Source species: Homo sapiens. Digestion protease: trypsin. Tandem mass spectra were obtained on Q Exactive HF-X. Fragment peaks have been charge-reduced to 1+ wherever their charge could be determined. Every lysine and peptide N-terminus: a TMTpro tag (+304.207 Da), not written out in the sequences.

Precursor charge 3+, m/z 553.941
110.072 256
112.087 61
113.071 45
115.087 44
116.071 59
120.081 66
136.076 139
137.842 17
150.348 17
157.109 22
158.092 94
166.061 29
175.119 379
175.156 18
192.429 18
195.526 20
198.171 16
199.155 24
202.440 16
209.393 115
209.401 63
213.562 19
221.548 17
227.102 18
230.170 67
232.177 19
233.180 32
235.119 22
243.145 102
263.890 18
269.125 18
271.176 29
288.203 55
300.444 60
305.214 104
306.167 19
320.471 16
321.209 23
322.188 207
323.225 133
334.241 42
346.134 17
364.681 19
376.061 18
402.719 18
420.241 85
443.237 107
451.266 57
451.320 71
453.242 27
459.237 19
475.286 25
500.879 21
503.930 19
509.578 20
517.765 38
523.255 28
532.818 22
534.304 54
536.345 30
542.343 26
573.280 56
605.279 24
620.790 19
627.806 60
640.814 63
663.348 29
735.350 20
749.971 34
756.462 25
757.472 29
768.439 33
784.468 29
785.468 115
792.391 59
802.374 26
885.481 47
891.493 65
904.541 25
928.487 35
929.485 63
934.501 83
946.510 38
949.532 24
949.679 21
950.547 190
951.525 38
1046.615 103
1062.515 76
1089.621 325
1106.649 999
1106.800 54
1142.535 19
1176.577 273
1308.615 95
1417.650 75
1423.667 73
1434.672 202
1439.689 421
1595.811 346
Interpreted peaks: 112.087 [imm. R-17], 136.076 [imm. Y], 157.109 [y1-18], 158.092 [y1-17], 175.119 [y1], 271.176 [y2-17], 288.203 [y2], 305.214 [intact tag], 402.719 [b4(2+)], 420.241 [b1], 451.266 [y3], 534.304 [y4-64], 605.279 [b7(2+)], 620.790 [y9(2+)], 663.348 [y5-64], 792.391 [y6-64], 1062.515 [b6], 1176.577 [y9-64], 1308.615 [b8-64]
Suggested sequence: DNNREEM(+15.99)YIR (0.90)
Chemical formula: C62[13C]7H111N19[15N]2O24S; Share of listed intensity explained: 22%; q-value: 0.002; Measured neutral mass: 1658.801 Da; Residues whose order the peaks leave open: N2-R4